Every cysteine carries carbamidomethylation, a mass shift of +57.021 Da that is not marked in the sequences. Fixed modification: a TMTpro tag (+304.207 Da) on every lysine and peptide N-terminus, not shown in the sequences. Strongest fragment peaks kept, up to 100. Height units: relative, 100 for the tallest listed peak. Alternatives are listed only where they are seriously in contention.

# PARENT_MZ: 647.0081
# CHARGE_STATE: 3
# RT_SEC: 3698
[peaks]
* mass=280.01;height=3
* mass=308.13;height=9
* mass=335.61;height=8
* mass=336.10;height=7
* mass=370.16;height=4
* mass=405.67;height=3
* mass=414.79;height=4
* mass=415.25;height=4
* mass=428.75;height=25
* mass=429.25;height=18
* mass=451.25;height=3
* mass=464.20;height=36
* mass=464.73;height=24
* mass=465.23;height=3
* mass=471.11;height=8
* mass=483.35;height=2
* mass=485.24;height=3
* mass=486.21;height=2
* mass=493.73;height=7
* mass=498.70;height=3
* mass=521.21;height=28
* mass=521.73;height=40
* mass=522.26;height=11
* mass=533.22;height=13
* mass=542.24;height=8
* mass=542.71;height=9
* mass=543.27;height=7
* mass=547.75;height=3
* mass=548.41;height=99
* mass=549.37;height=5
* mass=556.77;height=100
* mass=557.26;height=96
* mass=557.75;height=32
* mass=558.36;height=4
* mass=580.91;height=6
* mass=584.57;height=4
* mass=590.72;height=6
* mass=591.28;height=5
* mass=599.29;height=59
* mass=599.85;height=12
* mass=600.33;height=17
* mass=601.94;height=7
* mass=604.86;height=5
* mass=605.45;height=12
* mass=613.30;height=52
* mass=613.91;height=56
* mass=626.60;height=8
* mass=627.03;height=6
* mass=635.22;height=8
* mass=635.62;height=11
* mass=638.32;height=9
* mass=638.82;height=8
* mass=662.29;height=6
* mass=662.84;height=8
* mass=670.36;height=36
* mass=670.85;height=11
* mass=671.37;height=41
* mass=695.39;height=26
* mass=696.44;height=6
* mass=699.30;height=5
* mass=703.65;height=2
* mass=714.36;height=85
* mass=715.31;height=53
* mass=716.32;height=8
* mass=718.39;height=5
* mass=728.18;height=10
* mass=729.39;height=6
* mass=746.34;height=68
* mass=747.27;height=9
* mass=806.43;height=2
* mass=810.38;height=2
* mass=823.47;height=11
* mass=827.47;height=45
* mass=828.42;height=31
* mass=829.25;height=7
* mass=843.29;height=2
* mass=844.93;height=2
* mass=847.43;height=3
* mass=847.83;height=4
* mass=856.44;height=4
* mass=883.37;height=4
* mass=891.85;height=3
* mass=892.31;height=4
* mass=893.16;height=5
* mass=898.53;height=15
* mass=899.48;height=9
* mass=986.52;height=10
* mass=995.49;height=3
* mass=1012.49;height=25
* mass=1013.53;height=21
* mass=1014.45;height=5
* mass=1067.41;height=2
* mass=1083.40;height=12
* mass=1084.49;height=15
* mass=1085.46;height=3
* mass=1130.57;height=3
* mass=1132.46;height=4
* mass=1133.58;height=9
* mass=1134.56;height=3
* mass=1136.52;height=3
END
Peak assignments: 485.24 y5 | 599.29 y7 | 714.36 y8 | 827.47 y9 | 898.53 y10 | 1012.49 y11 | 1083.40 y12 | 542.71 y12 2+ | 635.62 y13 2+ | 533.22 b2 | 670.36 b3 | 335.61 b3 2+ | 856.44 b4 | 428.75 b4 2+ | 464.20 b5 2+ | 521.73 b6 2+ | 556.77 b7 2+ | 613.30 b8 2+ | 670.85 b9 2+ | 699.30 b10 2+ | 728.18 b11 2+ | 847.43 b14 2+ | 370.16 y4-H2O | 899.48 y10 M+1
Putative peptide: VEHWANALN(deam)GGPAAAR
Estimated confidence: 0.99
PTMs: deamidation on N9 | Precursor error: -0.4 ppm | Intensity explained: 39% | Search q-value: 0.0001 | Residues whose order the peaks leave open: V1-E2, P12-A14, A15-R16

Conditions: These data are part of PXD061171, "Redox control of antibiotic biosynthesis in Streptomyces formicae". Taxon: Streptomyces formicae. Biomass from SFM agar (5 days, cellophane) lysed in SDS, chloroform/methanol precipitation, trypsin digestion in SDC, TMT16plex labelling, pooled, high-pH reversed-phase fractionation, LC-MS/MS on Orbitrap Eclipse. The sample: material: whole-cell biomass; medium: SFM agar; time: 5 days growth. Digestion was done with trypsin. Spectra were acquired by CID fragmentation; the instrument was Orbitrap Eclipse. Fragment masses are of low resolution, good to about 0.5 m/z.